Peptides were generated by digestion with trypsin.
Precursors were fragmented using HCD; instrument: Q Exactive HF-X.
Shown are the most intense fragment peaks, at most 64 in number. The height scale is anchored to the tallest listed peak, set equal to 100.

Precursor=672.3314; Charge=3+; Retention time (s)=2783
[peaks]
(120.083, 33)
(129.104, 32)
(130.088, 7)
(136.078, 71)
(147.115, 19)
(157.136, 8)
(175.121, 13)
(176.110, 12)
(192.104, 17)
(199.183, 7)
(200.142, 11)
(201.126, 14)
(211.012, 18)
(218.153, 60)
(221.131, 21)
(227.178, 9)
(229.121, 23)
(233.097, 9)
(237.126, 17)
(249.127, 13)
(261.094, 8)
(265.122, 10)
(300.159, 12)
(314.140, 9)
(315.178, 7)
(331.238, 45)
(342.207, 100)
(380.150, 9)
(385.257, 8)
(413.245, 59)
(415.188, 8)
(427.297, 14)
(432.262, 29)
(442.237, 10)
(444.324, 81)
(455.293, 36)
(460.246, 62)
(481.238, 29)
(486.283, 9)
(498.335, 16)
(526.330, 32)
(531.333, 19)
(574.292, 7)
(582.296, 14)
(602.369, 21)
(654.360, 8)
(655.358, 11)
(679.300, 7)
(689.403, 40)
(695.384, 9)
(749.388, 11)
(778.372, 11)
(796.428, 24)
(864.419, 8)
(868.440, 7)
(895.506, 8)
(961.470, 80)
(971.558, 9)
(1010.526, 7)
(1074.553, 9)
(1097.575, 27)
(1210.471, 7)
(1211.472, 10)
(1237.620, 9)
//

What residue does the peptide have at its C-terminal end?
K, that is, lysine.

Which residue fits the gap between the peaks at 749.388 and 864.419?
The observed gap, 115.031, agrees with the residue mass of aspartate (D), 115.027.

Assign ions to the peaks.
ion	m/z
y1-H2O	129.104
y1-NH3	130.088
imm(Y)	136.078
y1	147.115
a2	237.126
b2	265.122
int. DLA	300.159
b3	380.150
int. DLAD	415.188
y4-NH3	460.246
y9++	481.238
b6	679.300
y7	749.388
b7	778.372
y8	864.419
y9	961.470
y10	1074.553
y11	1237.620

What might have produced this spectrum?
1) YTDLADVYIPDSNADSKK (high)

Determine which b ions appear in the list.
b2, b3, b6 and b7.

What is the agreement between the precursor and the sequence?
The theoretical value, m/z 672.3250, yields a relative error of +9.5 ppm.